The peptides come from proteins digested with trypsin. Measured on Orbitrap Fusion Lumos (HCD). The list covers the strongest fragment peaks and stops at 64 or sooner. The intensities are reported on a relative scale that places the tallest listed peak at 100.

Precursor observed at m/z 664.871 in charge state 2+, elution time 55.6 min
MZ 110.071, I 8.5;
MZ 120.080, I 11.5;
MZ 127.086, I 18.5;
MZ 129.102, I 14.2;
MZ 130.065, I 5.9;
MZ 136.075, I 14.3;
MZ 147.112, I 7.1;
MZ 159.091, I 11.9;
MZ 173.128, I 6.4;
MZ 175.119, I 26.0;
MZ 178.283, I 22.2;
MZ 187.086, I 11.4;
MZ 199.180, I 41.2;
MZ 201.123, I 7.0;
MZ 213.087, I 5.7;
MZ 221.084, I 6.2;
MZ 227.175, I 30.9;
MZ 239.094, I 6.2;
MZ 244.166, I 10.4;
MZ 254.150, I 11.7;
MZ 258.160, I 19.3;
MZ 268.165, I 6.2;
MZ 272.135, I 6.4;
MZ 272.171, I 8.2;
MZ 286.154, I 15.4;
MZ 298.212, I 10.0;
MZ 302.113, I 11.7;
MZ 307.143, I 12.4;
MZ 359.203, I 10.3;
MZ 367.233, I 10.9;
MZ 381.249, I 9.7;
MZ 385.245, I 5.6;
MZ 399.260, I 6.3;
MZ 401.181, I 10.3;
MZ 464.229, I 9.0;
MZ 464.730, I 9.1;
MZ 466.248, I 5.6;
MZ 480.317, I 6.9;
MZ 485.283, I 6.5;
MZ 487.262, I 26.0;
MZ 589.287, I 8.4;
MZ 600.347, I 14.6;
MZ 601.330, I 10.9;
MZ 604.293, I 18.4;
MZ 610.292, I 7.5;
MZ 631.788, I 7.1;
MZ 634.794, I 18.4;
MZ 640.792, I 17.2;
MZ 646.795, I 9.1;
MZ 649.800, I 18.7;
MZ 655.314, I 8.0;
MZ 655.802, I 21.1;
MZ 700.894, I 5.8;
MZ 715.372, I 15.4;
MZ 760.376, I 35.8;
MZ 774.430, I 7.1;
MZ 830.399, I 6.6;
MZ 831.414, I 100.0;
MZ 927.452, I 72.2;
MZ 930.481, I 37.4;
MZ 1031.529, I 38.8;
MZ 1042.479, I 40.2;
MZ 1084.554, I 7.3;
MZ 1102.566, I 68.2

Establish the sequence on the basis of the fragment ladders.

With a charge of 2+, the precursor at m/z 664.871 amounts to 1327.727 Da as a neutral molecule.

From the C-terminus, the y series, with water plus one proton (19.018) as its origin:
y1 175.119: +156.101 = R
y2 272.171: +97.052 = P
y3 359.203: +87.032 = S
y ion 487.262: +128.059 = a gap that could be Q, or A + G
y ion 600.347: +113.085 = L/I
y ion 760.376: +160.029 = C(+57.02)
y ion 831.414: +71.038 = A
y ion 930.481: +99.067 = V
y ion 1031.529: +101.048 = T
y ion 1102.566: +71.037 = A
Intact peptide (MH+) less the final y ion: 226.17 = maybe L/I + L/I

Start at 1.007 (a proton) and follow the b series from the N-terminus:
b2 227.175: +226.168 = maybe L/I + L/I
b3 298.212: +71.037 = A
b4 399.260: +101.048 = T

Sequence with mass gaps: (226.168 Da)ATVAC[Carbamidomethyl]L(128.059 Da)SPR. Each L may be isoleucine.

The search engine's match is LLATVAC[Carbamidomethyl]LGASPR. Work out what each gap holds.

226.168 = LL (calculated 226.168)
128.059 = GA (calculated 128.059)
Peptide mass: 1327.728 Da (calculated).

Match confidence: confident, 99%
Fragment matches: y1 +R (175.119) | y2 +P (272.171) | y3 +S (359.203) | y5 +GA (487.262) | y6 +L (600.347) | y7 +C[Carbamidomethyl] (760.376) | y8 +A (831.414) | y9 +V (930.481) | y10 +T (1031.529) | y11 +A (1102.566) | b2 +LL (227.175) | b3 +A (298.212) | b4 +T (399.260) | y11-H2O (1084.554) | b4-H2O (381.249) | b5-H2O (480.317) | a2 (199.180) | int TV-CO (173.128) | int TV (201.123) | int LATV (385.245)